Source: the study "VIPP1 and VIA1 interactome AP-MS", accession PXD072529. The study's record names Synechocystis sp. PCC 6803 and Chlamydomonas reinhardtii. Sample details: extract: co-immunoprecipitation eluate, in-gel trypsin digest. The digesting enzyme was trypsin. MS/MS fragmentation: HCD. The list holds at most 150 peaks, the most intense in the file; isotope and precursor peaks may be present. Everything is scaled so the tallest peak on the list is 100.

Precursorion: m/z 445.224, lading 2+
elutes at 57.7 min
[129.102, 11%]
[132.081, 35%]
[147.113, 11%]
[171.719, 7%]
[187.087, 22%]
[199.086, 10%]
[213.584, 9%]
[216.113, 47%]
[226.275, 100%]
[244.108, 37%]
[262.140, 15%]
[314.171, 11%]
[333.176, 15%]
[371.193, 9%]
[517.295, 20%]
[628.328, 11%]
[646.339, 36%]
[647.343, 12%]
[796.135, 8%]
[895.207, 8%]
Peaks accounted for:
ion	m/z
y1+ +K	147.11
y2+ +D	262.14
y3+ +A	333.18
y5+ +AL	517.30
y6+ +E	646.34
b2+ +GW	244.11
y1-H2O+	129.10
y6-H2O+	628.33
a2+	216.11
int EAL	314.17
int ALAD	371.19
y6+ isotope	647.34
Candidate peptides: {"GWEALADK": "firm"}
Mods: none | Monoisotopic mass: 888.4341 Da | Share of listed intensity explained: 54% | Cleavages seen: 5 of 7 | From protein: Uncharacterized protein (CHLRE_06g272850v5, A8HVP7) | Measured neutral mass: 888.433 Da | Stretches of unproven order: G1-W2, A4-L5